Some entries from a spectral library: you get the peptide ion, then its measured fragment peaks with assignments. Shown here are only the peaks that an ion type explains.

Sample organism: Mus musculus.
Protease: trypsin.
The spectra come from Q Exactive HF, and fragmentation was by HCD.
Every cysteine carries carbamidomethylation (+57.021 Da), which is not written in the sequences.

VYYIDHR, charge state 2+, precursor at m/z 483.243
1. 136.075|100 (imm(Y))
2. 158.092|15 (y1-NH3+)
3. 175.118|67 (y1+)
4. 235.142|38 (a2+)
5. 245.126|6 (b2-H2O+)
6. 312.178|63 (y2+)
7. 540.286|14 (y4+)
8. 703.355|29 (y5+)
9. 866.410|9 (y6+)
Match confidence: 0.98

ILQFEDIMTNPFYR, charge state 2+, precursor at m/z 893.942
1. 120.081|70 (imm(F))
2. 136.075|37 (imm(Y))
3. 175.119|70 (y1+)
4. 199.180|95 (a2+)
5. 217.135|9 (internal IM-CO)
6. 227.174|58 (b2+)
7. 242.149|47 (internal LQ)
8. 245.076|10 (internal ED)
9. 245.129|22 (internal IM)
10. 248.139|18 (internal QF-CO)
11. 276.132|18 (internal QF)
12. 338.179|19 (y2+)
13. 355.233|45 (b3+)
14. 359.169|8 (internal NPF)
15. 392.144|11 (internal FED)
16. 405.176|8 (internal QFE)
17. 565.277|26 (y4-NH3+)
18. 582.302|59 (y4+)
19. 696.348|31 (y5+)
20. 772.348|8 (y12-NH3++)
21. 797.390|51 (y6+)
22. 928.429|100 (y7+)
23. 1041.513|51 (y8+)
24. 1156.539|57 (y9+)
25. 1285.587|64 (y10+)
26. 1432.654|71 (y11+)
27. 1560.716|18 (y12+)
Match confidence: 0.99

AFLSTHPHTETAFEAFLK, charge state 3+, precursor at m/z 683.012
1. 120.081|100 (imm(F))
2. 129.102|25 (y1-H2O+)
3. 130.086|11 (y1-NH3+)
4. 147.112|18 (y1+)
5. 173.128|7 (internal LS-CO)
6. 191.117|49 (a2+)
7. 201.123|12 (internal LS)
8. 219.112|25 (b2+)
9. 233.164|7 (internal FL-CO)
10. 235.121|11 (internal HP)
11. 239.115|2 (internal TH)
12. 260.196|10 (y2+)
13. 261.157|5 (internal FL)
14. 277.117|2 (internal FE)
15. 326.145|5 (internal STH)
16. 332.196|6 (b3+)
17. 348.152|2 (internal AFE)
18. 407.265|5 (y3+)
19. 439.227|5 (internal LSTH)
20. 478.304|2 (y4+)
21. 695.849|5 (y12++)
22. 755.387|2 (y13-H2O++)
23. 858.422|2 (y15++)
24. 914.967|5 (y16++)
25. 988.515|2 (y17++)
26. 1055.537|2 (y9+)
27. 1138.573|5 (y10-H2O+)
28. 1156.579|5 (y10+)
29. 1293.636|3 (b12+)
30. 1390.706|11 (y12+)
Match confidence: 0.99

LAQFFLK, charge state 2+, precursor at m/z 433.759
1. 120.081|100 (imm(F))
2. 129.102|62 (y1-H2O+)
3. 130.086|45 (y1-NH3+)
4. 147.112|88 (y1+)
5. 157.133|96 (a2+)
6. 185.128|30 (b2+)
7. 200.103|54 (internal AQ)
8. 233.164|20 (internal FL-CO)
9. 242.185|14 (y2-H2O+)
10. 248.140|19 (internal QF-CO)
11. 260.196|75 (y2+)
12. 261.158|10 (internal FL)
13. 267.148|27 (internal FF-CO)
14. 276.133|34 (internal QF)
15. 295.143|36 (internal FF)
16. 313.186|11 (b3+)
17. 347.170|57 (internal AQF)
18. 407.264|81 (y3+)
19. 423.201|43 (internal QFF)
20. 494.239|16 (internal AQFF)
21. 536.285|7 (internal QFFL)
22. 554.327|39 (y4+)
23. 607.320|4 (b5+)
24. 665.365|39 (y5-NH3+)
25. 682.390|30 (y5+)
26. 753.422|74 (y6+)
Match confidence: 0.99

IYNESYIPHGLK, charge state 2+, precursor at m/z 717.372
1. 129.102|30 (y1-H2O+)
2. 130.086|13 (y1-NH3+)
3. 136.075|100 (imm(Y))
4. 147.113|16 (y1+)
5. 216.097|5 (internal NE-CO)
6. 226.081|6 (internal NE-H2O)
7. 235.118|7 (internal PH)
8. 244.092|8 (internal NE)
9. 249.159|55 (a2+)
10. 277.152|7 (b2+)
11. 278.112|16 (internal YN)
12. 292.139|6 (internal PHG)
13. 317.217|17 (y3+)
14. 391.198|6 (b3+)
15. 405.223|13 (internal IPHG)
16. 454.275|5 (y4+)
17. 551.328|86 (y5+)
18. 664.410|6 (y6+)
19. 914.501|15 (y8+)
20. 1043.557|5 (y9+)
21. 1157.588|14 (y10+)
Match confidence: 0.99